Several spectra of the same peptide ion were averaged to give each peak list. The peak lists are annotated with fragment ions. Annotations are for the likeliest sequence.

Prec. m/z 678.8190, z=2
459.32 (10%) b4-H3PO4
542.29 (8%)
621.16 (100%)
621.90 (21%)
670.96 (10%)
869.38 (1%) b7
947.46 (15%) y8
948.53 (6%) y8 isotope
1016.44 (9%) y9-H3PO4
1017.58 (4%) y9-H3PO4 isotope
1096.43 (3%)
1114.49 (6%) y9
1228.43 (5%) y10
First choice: KNS(ph)FTPNNLNK (0.55); or KNSFT(ph)PNNLNK (0.40)
The fragments leave the site open.

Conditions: Organism(s): Plasmodium falciparum. The fragments were produced by CID. Fragment tolerance: 0.5 m/z.